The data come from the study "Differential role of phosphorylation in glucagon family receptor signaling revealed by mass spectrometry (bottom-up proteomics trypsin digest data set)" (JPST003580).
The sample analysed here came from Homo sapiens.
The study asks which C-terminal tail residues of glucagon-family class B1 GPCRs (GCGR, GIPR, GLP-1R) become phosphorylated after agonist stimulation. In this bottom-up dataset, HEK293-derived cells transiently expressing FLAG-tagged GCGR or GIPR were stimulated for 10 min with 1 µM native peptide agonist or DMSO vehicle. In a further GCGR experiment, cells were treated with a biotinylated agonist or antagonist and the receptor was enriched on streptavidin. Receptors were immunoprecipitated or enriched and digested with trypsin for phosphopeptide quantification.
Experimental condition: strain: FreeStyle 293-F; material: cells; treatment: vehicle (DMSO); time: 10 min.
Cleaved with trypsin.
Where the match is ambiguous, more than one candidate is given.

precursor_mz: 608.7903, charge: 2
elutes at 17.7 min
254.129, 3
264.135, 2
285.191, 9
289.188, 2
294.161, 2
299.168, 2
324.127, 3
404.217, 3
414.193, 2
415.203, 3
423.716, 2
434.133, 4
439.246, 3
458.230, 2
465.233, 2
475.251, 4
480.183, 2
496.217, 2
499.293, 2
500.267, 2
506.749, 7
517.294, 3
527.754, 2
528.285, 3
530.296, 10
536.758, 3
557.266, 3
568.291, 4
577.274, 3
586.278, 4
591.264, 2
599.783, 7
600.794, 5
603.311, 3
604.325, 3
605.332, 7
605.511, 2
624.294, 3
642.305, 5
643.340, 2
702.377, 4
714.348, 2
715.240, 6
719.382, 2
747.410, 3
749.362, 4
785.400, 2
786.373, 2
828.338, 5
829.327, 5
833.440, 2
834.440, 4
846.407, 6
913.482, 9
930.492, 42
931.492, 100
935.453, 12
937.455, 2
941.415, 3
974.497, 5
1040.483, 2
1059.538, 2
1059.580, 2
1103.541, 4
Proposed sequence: [Carbamidomethyl]-SHSEC[Carbamidomethyl]GIIEK
Probability correct: 40%
Neutral mass: 1215.566 Da
Annotated peaks:
719.382 → y(6)+
935.453 → y(8)+ +SE
536.758 → y(9)++ +H
715.240 → b(6)+
828.338 → b(7)+ +I
941.415 → b(8)+ +I
527.754 → y(9)-H2O++
480.183 → b(4)-H2O+
254.129 → a(2)+
599.783 → precursor-H2O++